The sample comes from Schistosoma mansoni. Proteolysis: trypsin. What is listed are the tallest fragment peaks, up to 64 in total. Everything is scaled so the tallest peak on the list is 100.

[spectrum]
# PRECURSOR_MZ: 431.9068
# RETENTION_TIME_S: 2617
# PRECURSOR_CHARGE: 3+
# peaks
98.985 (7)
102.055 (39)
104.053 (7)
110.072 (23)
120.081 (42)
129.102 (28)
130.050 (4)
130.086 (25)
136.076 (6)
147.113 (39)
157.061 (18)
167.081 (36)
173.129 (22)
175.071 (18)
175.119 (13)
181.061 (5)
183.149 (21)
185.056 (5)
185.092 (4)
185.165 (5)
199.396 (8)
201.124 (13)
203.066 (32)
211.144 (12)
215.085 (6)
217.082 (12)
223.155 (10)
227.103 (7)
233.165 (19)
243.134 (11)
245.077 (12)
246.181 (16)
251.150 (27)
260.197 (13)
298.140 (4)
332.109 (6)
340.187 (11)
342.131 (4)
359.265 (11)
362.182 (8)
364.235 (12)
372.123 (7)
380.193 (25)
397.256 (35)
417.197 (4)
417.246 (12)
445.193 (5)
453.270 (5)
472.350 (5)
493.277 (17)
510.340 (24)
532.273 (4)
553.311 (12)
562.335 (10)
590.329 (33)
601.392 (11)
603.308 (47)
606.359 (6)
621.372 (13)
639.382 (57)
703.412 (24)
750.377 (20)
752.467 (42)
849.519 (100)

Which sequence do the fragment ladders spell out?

In neutral form, the 3+ precursor at m/z 431.9068 has a mass of 1292.699 Da.

The y ladder begins at 19.018 (water plus a proton) and is read from the C-terminus:
y1 147.113: +128.095 = K
y2 260.197: +113.084 = L/I
y3 397.256: +137.059 = H
y4 510.340: +113.084 = L/I
y5 639.382: +129.042 = E
y6 752.467: +113.085 = L/I
y7 849.519: +97.052 = P
Final y -> MH+: 444.19 = an open gap

Here is the b series, read from the N-terminus and starting from a proton (1.007):
b2 201.124: +200.117 = a gap that may be L/I + S, or T + V (this step gives no order)
b4 445.193: +244.069 = a gap that may be D + E, or M(+15.99) + P (this step gives no order)

Partial sequence: <gap 200.117><gap 244.069>PLELHLK. L is written for L/I.

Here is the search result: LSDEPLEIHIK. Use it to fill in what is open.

LS accounts for the 200.117 gap (calc. 200.116).
DE accounts for the 244.069 gap (calc. 244.070).
Total: 1292.698 Da calculated, 1292.699 Da from the precursor.

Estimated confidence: firm, 99%
Peaks accounted for:
E immonium	102.055
H immonium	110.072
y1-H2O	129.102
y1-NH3	130.086
y1	147.113
a2	173.129
b2	201.124
y2	260.197
b3-H2O	298.140
int SDE	332.109
int EPL	340.187
int DEP	342.131
int EIH-H2O	362.182
int IHI	364.235
int EIH	380.193
y3	397.256
a4	417.197
b4	445.193
int PLEI	453.270
int LEIH	493.277
y4	510.340
int PLEIH	590.329
y5-H2O	621.372
y5	639.382
int PLEIHI	703.412
y6	752.467
y7	849.519